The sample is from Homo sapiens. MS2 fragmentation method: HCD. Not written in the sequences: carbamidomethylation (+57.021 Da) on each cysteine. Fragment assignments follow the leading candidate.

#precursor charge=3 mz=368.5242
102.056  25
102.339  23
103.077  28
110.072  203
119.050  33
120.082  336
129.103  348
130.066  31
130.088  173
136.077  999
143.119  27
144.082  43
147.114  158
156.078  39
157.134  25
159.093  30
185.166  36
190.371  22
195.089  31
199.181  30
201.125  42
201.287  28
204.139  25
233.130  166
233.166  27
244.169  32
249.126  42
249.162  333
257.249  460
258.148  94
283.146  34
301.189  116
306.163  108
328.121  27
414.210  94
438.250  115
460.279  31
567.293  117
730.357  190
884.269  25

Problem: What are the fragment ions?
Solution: 147.114 (y1); 244.169 (y2); 301.189 (y3); 438.250 (y4); 567.293 (y5); 730.357 (y6); 414.210 (y7²⁺); 129.103 (y1-H2O); 130.088 (y1-NH3); 249.162 (a2); 195.089 (internal HG); 102.056 (E immonium); 110.072 (H immonium); 136.077 (Y immonium)

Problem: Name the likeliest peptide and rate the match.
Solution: YLPYEHGPK [confident]